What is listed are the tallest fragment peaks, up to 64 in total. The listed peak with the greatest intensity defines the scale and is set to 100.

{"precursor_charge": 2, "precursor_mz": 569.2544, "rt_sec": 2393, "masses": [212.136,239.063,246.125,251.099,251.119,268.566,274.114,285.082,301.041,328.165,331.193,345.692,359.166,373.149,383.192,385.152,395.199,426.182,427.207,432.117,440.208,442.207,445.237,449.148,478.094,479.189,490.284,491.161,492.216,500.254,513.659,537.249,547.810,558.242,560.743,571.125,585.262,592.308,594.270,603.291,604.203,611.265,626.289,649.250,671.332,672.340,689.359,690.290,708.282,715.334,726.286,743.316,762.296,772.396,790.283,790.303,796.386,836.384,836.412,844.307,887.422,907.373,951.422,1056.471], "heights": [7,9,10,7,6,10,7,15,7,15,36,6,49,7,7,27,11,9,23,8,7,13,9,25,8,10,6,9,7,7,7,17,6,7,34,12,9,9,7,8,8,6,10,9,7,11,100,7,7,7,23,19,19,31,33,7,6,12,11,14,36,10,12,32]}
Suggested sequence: WDM(ox)PFNPSK 99%
PTMs: oxidation on M3; Calculated mass: 1136.4961 Da; Share of listed intensity explained: 43%; Bonds covered: 6 of 8; Measured neutral mass: 1136.494 Da; Residues the ladder does not order: P7-K9
Assigned peaks:
331.193 → y3
445.237 → y4
592.308 → y5
689.359 → y6
836.384 → y7
951.422 → y8
449.148 → b3
672.340 → y6-NH3
772.396 → y7-CH4SO
887.422 → y8-CH4SO
385.152 → b3-CH4SO
743.316 → b6-CH4SO
790.283 → b6-NH3
274.114 → a2
560.743 → p-NH3++

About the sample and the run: The digestion used trypsin. Spectrometer: timsTOF Pro.